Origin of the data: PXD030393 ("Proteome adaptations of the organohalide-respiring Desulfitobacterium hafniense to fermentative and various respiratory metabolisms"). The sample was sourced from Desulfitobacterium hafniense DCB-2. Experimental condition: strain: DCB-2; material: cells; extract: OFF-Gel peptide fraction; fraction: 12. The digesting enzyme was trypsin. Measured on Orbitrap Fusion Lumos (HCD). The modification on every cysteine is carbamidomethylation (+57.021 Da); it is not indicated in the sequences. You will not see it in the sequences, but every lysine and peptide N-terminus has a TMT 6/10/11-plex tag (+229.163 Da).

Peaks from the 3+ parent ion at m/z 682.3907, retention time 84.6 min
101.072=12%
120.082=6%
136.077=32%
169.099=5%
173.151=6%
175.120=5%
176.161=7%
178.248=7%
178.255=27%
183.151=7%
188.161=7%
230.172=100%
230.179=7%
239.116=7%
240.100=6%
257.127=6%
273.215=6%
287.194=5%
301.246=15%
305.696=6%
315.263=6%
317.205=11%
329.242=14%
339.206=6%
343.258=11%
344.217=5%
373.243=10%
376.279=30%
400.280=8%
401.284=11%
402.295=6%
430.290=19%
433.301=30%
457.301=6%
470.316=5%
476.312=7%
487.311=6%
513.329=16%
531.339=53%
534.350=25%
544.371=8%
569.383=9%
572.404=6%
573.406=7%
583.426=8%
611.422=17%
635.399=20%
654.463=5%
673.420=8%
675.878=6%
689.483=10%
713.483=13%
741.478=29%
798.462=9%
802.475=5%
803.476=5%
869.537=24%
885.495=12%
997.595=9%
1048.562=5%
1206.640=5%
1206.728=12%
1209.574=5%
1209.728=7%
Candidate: SITPIQQYSYTTGK 0.99
PTMs: only the fixed ones
Formula: C87[13C]8H151N19[15N]2O28
Error: +12.5 ppm
Share of listed intensity explained: 58%
Bonds covered: 12 of 13
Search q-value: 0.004
Observed mass: 2044.150 Da
Order not fixed by the main ion series: P4-I5
Fragment assignments: imm Q = 101.07; imm Y = 136.08; intact tag = 230.17; int(QQ) = 257.13; b1+ = 317.21; int(PIQ) = 339.21; y1+ = 376.28; a2+ = 402.30; b2+ = 430.29; y2+ = 433.30; b3-H2O+ = 513.33; b3+ = 531.34; y3+ = 534.35; y4+ = 635.40; a5+ = 713.48; b5+ = 741.48; y5+ = 798.46; b6+ = 869.54; y6+ = 885.50; b7+ = 997.60; y7+ = 1048.56